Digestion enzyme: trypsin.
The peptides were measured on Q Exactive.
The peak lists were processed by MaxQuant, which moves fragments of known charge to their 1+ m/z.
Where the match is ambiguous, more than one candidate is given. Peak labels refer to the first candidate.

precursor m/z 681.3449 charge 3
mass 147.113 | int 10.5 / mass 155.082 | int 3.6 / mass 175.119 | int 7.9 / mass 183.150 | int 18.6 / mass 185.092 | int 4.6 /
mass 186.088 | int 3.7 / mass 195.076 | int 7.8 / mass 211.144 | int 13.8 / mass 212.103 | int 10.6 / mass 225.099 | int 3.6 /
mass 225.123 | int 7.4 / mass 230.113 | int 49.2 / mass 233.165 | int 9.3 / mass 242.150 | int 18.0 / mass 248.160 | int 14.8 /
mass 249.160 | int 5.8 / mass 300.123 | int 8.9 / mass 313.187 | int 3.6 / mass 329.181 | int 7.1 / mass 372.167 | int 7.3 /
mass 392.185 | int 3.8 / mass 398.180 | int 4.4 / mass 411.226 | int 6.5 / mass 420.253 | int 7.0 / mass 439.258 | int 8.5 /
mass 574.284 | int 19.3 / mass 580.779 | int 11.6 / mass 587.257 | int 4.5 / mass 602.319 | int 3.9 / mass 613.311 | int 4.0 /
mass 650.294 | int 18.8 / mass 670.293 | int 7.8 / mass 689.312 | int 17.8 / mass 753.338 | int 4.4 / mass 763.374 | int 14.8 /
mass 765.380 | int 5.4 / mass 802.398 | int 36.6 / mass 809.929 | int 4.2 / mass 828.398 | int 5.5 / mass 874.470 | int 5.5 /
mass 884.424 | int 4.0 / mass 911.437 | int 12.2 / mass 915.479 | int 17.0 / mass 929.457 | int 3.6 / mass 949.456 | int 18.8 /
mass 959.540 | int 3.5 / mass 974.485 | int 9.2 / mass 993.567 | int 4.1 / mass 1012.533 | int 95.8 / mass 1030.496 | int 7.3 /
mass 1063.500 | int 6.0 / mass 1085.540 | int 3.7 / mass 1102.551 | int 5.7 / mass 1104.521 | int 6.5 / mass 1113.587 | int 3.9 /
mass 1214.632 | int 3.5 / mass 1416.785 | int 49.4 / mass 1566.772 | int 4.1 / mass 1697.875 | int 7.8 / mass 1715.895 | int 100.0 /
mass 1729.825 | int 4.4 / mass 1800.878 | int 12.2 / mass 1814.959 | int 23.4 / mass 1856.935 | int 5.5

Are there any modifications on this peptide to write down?
Modifications to report: none.

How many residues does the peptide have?
Residue count: 17.

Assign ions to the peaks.
y8 = 1012.53, y6 = 802.40, y4 = 574.28, b2 = 242.15, y5 = 689.31, y7 = 915.48, y2 = 248.16, y15 = 1800.88, b8-H2O = 911.44, y1 = 147.11, int. PLID = 439.26, b2-NH3 = 225.12, int. AYH = 372.17, b9 = 1030.50, y3 = 411.23, b7 = 828.40, int. PLIDYY = 765.38, y14 = 1729.83, y13 = 1566.77, b5 = 613.31, int. PLIDY = 602.32, y9 = 1113.59, b3 = 313.19, b8 = 929.46, y10 = 1214.63

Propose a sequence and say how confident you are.
LQAYHSQTTPLIDYYTK 0.99

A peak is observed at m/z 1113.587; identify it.
The peak at m/z 1113.587 is the ion y9, which here means the last 9 residues (TPLIDYYTK), charge 1+.

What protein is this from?
Adenylate kinase (NEMVEDRAFT_v1g140375, A7T0G9), residues 185 to 201.

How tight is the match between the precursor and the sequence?
Error in ppm: -1.4 (calculated m/z 681.3458).